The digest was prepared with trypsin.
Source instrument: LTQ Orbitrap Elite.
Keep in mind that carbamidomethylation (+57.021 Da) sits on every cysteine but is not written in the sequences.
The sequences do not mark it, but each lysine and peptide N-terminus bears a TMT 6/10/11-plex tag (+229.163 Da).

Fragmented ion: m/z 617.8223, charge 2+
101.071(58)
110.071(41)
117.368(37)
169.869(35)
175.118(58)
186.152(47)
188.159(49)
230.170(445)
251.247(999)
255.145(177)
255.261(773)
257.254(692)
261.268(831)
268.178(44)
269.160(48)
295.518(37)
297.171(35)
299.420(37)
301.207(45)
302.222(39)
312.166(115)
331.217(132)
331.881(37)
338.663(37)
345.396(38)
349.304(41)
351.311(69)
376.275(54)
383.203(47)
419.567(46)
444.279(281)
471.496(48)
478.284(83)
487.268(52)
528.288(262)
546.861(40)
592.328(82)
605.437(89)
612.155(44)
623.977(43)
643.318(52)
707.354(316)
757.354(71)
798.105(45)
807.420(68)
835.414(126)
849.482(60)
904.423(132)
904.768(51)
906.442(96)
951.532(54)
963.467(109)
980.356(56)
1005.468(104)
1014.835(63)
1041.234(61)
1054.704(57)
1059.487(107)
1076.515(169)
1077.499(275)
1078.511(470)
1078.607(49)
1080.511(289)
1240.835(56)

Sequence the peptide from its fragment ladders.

The 2+ precursor at m/z 617.8223 corresponds to a neutral mass of 1233.630 Da.

Start at 19.018 (water plus a proton) and follow the y series from the C-terminus:
y1 175.118: +156.100 = R
y(n) 528.288: +353.170 = a gap (residues unknown)
y(n) 643.318: +115.030 = D
y(n) 757.354: +114.036 = N
y(n) 904.423: +147.069 = F
Intact peptide (MH+) less the final y ion: 330.21 = T with the terminal +229.16

For the b series, read from the N-terminus and start from a proton (1.007):
b1 331.217: +330.210 = T with the terminal +229.16
b2 478.284: +147.067 = F
b3 592.328: +114.044 = N
b4 707.354: +115.026 = D
b5 835.414: +128.060 = Q
b6 906.442: +71.028 = A
b7 963.467: +57.025 = G
Going from the last b ion to the whole peptide (MH+ minus water): 253.16 = perhaps P + R (order unknown)

Across the two ladders, b 963.467 to the complement of y 175.118: 97.06 = P

The peptide matched here is TFNDQAGPR; its mass is calculated as 1233.630 Da.

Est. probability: 0.99
Labelled peaks: 175.118 y1, 528.288 y5, 643.318 y6, 757.354 y7, 904.423 y8, 331.217 b1, 478.284 b2, 592.328 b3, 707.354 b4, 835.414 b5, 906.442 b6, 963.467 b7, 255.145 y2-NH3, 312.166 y3-NH3, 383.203 y4-NH3, 807.420 a5, 101.071 immonium Q, 230.170 tag ion